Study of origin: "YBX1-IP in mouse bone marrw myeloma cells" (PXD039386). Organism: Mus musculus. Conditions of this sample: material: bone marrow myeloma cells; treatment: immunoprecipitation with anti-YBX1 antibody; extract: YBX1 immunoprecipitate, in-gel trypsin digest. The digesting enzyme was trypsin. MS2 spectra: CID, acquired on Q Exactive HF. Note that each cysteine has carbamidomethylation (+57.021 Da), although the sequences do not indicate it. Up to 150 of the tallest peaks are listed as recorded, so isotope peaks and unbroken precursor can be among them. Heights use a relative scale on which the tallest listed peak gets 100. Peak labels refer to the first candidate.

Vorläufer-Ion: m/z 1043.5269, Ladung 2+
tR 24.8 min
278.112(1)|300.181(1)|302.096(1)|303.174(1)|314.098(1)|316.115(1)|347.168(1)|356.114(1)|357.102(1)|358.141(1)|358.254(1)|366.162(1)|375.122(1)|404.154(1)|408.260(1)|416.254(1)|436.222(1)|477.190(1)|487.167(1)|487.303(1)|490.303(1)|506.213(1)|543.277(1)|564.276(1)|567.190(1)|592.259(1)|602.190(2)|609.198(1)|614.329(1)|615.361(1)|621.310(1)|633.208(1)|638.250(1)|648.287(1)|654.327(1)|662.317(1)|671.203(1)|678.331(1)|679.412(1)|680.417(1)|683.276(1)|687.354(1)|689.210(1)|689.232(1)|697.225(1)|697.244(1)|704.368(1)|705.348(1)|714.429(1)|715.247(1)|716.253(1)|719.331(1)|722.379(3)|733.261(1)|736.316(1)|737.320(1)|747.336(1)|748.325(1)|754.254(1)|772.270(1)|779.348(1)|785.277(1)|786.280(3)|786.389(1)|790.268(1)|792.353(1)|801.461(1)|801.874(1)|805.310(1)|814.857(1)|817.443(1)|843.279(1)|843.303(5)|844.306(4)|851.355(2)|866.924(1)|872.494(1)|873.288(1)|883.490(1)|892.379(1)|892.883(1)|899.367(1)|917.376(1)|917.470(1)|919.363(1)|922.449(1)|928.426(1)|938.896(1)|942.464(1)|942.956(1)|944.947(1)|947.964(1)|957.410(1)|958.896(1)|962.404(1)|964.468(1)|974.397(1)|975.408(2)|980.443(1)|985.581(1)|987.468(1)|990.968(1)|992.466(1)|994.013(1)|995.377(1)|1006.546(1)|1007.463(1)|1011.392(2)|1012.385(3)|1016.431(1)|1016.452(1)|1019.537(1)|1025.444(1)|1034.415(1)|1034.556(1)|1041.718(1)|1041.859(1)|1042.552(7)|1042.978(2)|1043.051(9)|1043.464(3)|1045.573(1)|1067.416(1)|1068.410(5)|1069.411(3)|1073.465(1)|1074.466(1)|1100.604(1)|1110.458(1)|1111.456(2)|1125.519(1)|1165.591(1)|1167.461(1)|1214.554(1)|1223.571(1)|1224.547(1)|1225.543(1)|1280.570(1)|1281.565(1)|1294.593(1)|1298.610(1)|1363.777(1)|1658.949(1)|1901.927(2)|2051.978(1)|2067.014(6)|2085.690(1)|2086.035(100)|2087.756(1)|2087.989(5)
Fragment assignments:
* 303.174 = y2
* 487.303 = y4
* 615.361 = y5
* 714.429 = y6
* 801.461 = y7
* 872.494 = y8
* 985.581 = y9
* 1100.604 = y10
* 786.389 = y14++
* 1901.927 = y17
* 792.353 = b7
* 1214.554 = b11
* 942.464 = y17-H2O++
* 942.956 = y17-NH3++
* 947.964 = b18-NH3++
* 2086.035 = prec
Match: ALNTDNYGHDLASVQALQR
Estimated probability: 85%
Modified residues: none | Error: +7.3 ppm | Matched intensity: 48% | Cleavages seen: 11 of 18 | From protein: Spectrin alpha chain, non-erythrocytic 1 (Sptan1, P16546) | Protein positions: 1255-1273 | Protein's organism: Mus musculus | Residues the ladder does not order: A1-L2, N3-D5, N6-Y7, G8-H9, A16-L17, Q18-R19